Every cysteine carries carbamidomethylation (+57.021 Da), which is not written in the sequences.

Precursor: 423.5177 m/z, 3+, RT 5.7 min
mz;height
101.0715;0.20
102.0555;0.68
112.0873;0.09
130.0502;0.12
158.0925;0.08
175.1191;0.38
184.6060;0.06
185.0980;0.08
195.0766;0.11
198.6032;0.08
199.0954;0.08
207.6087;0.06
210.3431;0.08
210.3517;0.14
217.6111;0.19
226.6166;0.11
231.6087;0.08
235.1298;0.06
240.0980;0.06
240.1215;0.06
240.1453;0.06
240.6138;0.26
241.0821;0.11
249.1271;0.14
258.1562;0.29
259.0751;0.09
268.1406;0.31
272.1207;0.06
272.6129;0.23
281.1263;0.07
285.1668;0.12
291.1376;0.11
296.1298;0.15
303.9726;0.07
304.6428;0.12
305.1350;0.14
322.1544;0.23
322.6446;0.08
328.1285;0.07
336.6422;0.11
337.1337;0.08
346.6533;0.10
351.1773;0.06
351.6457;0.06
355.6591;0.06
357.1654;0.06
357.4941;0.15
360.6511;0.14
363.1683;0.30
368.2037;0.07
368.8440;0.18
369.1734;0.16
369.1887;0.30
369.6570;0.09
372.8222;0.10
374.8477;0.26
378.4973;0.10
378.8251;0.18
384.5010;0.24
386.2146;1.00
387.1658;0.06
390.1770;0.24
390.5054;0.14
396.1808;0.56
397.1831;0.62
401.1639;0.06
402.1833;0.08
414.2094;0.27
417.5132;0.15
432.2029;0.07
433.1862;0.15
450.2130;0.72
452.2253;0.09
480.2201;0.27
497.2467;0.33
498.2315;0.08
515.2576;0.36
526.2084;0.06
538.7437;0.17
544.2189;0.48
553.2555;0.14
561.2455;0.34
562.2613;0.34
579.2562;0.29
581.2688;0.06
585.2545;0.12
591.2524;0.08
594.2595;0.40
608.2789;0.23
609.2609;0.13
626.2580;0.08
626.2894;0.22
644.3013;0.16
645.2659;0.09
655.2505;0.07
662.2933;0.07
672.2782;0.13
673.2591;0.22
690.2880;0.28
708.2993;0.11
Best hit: QREM[Oxidation]EEQM[Oxidation]R 99%
Chemical formula: C47H81N17O20S2 | Error: +2.2 ppm | Intensity explained: 52% | Protein match: Splicing factor, proline- and glutamine-rich (Sfpq, Q8VIJ6) | Position in protein: 574-582 | Species: Mus musculus | Neutral mass: 1267.531 Da | Order not shown by the fragments: Q1-R2
Annotated peaks: {"a1": 101.0715, "E immonium": 102.0555, "R-NH3 immonium": 112.0873, "y1-NH3": 158.0925, "y1": 175.1191, "b3-H2O++": 198.6032, "b3-NH3++": 199.0954, "b3++": 207.6087, "y2-CH4SO": 258.1562, "b2-NH3": 268.1406, "b4-H2O++": 272.1207, "b4-NH3++": 272.6129, "b4++": 281.1263, "b2": 285.1668, "y2": 322.1544, "b5-H2O++": 336.6422, "b5-NH3++": 337.1337, "a3": 386.2146, "b3-NH3": 397.1831, "b6-H2O++": 401.1639, "p-CH4SO+++": 402.1833, "b3": 414.2094, "p-H2O+++": 417.5132, "y3-H2O": 432.2029, "y3-NH3": 433.1862, "y3": 450.2130, "b4-CH4SO": 497.2467, "y4-CH4SO": 515.2576, "b4-NH3": 544.2189, "b4": 561.2455, "y4": 579.2562, "b5-CH4SO": 626.2894, "y5-CH4SO": 644.3013, "a5": 662.2933, "b5-H2O": 672.2782, "b5-NH3": 673.2591, "b5": 690.2880, "y5": 708.2993}

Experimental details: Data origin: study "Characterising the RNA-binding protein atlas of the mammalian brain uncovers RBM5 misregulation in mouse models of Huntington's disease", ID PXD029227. Organism of origin: Mus musculus. Sample details: material: brain hemisphere dissociated cells; genotype: wild type (R6/2 littermate); treatment: UV cross-linked (254 nm); extract: oligo(dT) pull-down of RNA-bound peptides; method: Q Exactive HF, C18 nanoLC, DDA. Proteolytic enzyme: trypsin. Fragmentation was done with HCD.